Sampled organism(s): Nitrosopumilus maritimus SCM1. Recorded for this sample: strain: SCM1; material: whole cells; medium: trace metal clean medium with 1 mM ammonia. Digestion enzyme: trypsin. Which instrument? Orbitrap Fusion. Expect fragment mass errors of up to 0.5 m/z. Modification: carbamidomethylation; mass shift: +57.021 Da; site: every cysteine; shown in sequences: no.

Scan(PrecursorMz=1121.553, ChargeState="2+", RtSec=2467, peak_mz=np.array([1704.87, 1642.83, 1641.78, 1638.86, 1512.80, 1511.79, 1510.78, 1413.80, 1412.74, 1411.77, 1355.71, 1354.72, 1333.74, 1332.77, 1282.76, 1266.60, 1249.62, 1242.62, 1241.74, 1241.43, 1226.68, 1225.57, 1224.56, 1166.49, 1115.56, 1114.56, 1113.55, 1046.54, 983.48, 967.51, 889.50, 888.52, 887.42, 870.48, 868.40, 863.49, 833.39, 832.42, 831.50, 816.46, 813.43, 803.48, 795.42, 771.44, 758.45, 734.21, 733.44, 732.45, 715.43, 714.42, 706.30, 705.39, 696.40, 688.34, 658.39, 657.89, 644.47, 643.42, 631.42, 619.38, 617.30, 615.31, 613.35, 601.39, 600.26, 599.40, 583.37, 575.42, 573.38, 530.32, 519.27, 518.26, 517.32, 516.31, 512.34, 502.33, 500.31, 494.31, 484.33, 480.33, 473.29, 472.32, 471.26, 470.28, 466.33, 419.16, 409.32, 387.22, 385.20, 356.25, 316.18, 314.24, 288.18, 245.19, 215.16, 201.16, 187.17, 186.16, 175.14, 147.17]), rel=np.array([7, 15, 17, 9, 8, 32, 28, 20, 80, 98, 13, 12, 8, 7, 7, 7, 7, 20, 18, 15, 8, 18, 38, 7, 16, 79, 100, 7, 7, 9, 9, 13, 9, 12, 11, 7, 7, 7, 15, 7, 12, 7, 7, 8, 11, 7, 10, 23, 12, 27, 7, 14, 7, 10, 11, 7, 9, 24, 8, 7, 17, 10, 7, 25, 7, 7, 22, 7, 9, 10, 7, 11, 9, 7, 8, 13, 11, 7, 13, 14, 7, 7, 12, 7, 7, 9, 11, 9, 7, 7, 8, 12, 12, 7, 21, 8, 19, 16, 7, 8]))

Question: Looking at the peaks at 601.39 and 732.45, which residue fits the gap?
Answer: A gap of 131.06 fits methionine (M), residue mass 131.04.

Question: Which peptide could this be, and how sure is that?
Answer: TLVTDAMVGLQPEEDYAYVK [99%]

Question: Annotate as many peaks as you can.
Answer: 147.17 y1, 187.17 a2, 215.16 b2, 314.24 b3, 409.32 y3, 480.33 y4, 502.33 a5, 512.34 b5-H2O, 530.32 b5, 573.38 a6, 583.37 b6-H2O, 601.39 b6, 643.42 y5, 644.47 y5 isotope, 714.42 b7-H2O, 715.43 b7-H2O isotope, 732.45 b7, 733.44 b7 isotope, 758.45 y6, 803.48 a8, 813.43 b8-H2O, 831.50 b8, 832.42 b8 isotope, 870.48 b9-H2O or y7-NH3, 887.42 y7, 888.52 b9, 889.50 b9 isotope, 983.48 b10-H2O, 1113.55 y9, 1114.56 y9 isotope, 1224.56 y10-NH3, 1225.57 y10-NH3 isotope, 1226.68 b12, 1241.74 y10, 1354.72 y11, 1355.71 b13, 1411.77 y12, 1412.74 y12 isotope, 1510.78 y13, 1511.79 y13 isotope, 1641.78 y14, 1642.83 y14 isotope

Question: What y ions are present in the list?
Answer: y1, y3, y4, y5, y6, y7, y9, y10, y11, y12, y13 and y14.